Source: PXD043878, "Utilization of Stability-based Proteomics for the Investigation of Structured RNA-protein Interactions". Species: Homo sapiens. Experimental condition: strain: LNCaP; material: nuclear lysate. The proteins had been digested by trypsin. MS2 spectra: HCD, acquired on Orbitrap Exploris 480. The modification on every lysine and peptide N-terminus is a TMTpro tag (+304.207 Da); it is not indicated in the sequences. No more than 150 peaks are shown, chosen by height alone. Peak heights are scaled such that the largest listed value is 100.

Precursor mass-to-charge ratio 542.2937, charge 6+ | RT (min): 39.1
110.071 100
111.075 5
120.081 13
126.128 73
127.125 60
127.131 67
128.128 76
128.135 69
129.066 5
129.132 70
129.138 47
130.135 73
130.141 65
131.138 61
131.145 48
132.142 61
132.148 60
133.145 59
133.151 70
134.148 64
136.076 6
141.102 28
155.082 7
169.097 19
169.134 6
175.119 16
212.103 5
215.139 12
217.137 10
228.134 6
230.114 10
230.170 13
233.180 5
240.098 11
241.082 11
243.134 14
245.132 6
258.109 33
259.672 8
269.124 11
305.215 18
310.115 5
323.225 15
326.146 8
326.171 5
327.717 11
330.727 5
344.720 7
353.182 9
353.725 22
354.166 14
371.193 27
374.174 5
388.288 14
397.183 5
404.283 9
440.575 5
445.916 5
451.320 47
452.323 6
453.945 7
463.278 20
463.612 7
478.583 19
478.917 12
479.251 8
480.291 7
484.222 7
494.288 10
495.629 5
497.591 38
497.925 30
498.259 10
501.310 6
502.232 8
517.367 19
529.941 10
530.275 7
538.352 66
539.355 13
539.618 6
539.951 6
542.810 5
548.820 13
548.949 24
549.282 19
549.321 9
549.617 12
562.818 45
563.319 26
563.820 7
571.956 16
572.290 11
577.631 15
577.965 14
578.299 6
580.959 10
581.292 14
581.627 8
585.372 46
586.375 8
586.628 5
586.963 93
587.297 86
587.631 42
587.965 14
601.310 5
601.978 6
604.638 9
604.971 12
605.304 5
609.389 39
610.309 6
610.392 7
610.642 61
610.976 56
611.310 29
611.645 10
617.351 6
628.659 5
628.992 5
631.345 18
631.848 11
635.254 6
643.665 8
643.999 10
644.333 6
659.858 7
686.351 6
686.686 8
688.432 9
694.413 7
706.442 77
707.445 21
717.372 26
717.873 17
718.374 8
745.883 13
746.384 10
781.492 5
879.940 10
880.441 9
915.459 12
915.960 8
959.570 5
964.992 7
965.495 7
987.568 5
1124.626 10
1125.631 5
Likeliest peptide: GRPAPGFHHGDGPGNAVQEIMIPASK - 99%
Chemical formula: C131[13C]14H228N38[15N]4O40S
Monoisotopic mass: 3247.7170 Da
Precursor mass error: +0.5 ppm
Order not fixed by the main ion series: G1-R2, P3-F7, E19-I22
Ion assignments:
imm H	110.071
imm H isotope	111.075
imm F	120.081
reporter	126.128
reporter	127.125
reporter	127.131
reporter	128.128
reporter	128.135
reporter	129.132
reporter	129.138
reporter	130.135
reporter	130.141
reporter	131.138
reporter	131.145
reporter	132.142
reporter	132.148
reporter	133.145
reporter	133.151
reporter	134.148
int PA-CO	141.102
int PG	155.082
int PA	169.097
int GPG	212.103
int EI-CO	215.139
int IM-CO	217.137
int VQ	228.134
int QE-CO	230.114
int QE-H2O	240.098
int EI	243.134
int IM	245.132
int QE	258.109
b2++	259.672
int PGN	269.124
intact tag	305.215
int HGD	310.115
int GPGN	326.146
y4-H2O++	344.720
int QEI-H2O	353.182
y4++	353.725
int QEI	371.193
int EIM	374.174
y1+	451.320
y1+ isotope	452.323
b11+++	478.583
b11+++ isotope	478.917
b11+++ 2nd isotope	479.251
b7++	494.288
b12+++	497.591
b12+++ isotope	497.925
b12+++ 2nd isotope	498.259
b2-NH3+	501.310
int QEIM	502.232
b13+++	529.941
b13+++ isotope	530.275
y2+	538.352
y2+ isotope	539.355
b14+++	548.949
b14+++ isotope	549.282
b14+++ 2nd isotope	549.617
b8++	562.818
b8++ isotope	563.319
b8++ 2nd isotope	563.820
b15+++	586.963
b15+++ isotope	587.297
b15+++ 2nd isotope	587.631
b15+++ 3rd isotope	587.965
y3+	609.389
y3+ isotope	610.392
b16+++	610.642
b16+++ isotope	610.976
b16+++ 2nd isotope	611.310
b16+++ 3rd isotope	611.645
b9++	631.345
b9++ isotope	631.848
b17+++	643.665
b17+++ isotope	643.999
b17+++ 2nd isotope	644.333
b10++	659.858
b18+++	686.351
b18+++ isotope	686.686
y4-H2O+	688.432
y4+	706.442
y4+ isotope	707.445
b11++	717.372
b11++ isotope	717.873
b11++ 2nd isotope	718.374
b12++	745.883
b12++ isotope	746.384
b15++	879.940
b15++ isotope	880.441
b16++	915.459
b16++ isotope	915.960
a7+	959.570
b17++	964.992
b17++ isotope	965.495
b7+	987.568
b8+	1124.626
b8+ isotope	1125.631